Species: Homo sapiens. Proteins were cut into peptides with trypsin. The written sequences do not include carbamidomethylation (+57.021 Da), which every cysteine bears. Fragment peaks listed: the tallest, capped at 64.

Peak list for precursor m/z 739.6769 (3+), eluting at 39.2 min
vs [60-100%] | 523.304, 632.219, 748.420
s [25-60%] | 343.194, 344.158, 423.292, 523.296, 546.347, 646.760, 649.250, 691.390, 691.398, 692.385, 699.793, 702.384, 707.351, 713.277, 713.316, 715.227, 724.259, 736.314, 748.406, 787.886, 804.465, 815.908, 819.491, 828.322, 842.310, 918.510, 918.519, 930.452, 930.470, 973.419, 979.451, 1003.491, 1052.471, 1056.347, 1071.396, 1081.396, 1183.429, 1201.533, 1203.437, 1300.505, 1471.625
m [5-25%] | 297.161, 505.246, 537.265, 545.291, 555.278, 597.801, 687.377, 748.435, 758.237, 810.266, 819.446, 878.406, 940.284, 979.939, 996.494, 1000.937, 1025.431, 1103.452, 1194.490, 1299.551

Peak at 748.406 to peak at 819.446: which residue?
A gap of 71.040 fits alanine (A), residue mass 71.037.

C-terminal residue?
That is lysine (K).

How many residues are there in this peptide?
It contains 21 residues.

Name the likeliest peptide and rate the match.
IFDLGS[Phospho]DNEEVVAGPAPAHAK - 99%

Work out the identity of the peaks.
523.296  y5
691.390  y7
713.277  b6
748.406  y8
815.908  y17-H3PO4^2
819.446  y9
828.322  b7
918.519  y10
973.419  b9-H3PO4
1003.491  y20-H3PO4^2
1052.471  y20^2
1071.396  b9
1183.429  b10-NH3
1201.533  b11-H3PO4

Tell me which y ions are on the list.
y5, y7, y8, y9, y10 and y20.

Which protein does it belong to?
F-box/WD repeat-containing protein 5 (FBXW5, Q969U6), residues 279 to 299.

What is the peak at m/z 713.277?
The ion b6 gives the peak at m/z 713.277; it corresponds to the first 6 residues (IFDLGS), charge 1+.